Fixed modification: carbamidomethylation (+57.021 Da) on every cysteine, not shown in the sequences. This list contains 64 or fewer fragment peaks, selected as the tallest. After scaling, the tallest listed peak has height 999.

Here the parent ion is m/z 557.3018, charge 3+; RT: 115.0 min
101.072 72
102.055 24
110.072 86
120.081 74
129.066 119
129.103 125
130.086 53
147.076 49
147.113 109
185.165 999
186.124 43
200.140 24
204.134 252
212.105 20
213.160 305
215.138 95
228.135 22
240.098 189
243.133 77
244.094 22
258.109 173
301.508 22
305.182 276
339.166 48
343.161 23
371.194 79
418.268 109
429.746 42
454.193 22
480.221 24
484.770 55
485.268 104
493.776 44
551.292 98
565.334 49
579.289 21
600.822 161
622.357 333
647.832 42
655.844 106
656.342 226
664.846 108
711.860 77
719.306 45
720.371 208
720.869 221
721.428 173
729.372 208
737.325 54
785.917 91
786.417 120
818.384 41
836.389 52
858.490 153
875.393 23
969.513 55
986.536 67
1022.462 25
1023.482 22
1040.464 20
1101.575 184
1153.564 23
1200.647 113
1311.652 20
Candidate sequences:
#1 VLEQVDQHVGFLTGK (prob. 99%)
Modifications: none | Theoretical neutral mass: 1668.8835 Da | Mass error: +0.0 ppm | Matched intensity: 90% | Bond coverage: 14 of 14 | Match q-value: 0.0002 | Order not fixed by the main ion series: none
Peak assignments: 147.113: y1, 204.134: y2, 305.182: y3, 418.268: y4, 565.334: y5, 622.357: y6, 721.428: y7, 858.490: y8, 429.746: y8++, 986.536: y9, 493.776: y9++, 1101.575: y10, 551.292: y10++, 1200.647: y11, 600.822: y11++, 664.846: y12++, 729.372: y13++, 785.917: y14++, 213.160: b2, 129.103: y1-H2O, 130.086: y1-NH3, 186.124: y2-H2O, 969.513: y9-NH3, 484.770: y9-H2O++, 485.268: y9-NH3++, 1311.652: y12-NH3, 655.844: y12-H2O++, 656.342: y12-NH3++, 720.371: y13-H2O++, 720.869: y13-NH3++, 185.165: a2, 200.140: internal QV-CO, 215.138: internal LT, 228.135: internal QV, 240.098: internal EQ-H2O, 243.133: internal LE, 244.094: internal DQ, 258.109: internal EQ, 343.161: internal QVD, 371.194: internal LEQ, 480.221: internal VDQH, 101.072: immonium Q, 102.055: immonium E, 110.072: immonium H, 120.081: immonium F, 786.417: y14++ 13C

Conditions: Sample conditions: organism: Gallus gallus; fraction: high-pH fraction 7. Proteins were proteolysed with trypsin. Instrument and fragmentation method: Q Exactive, HCD.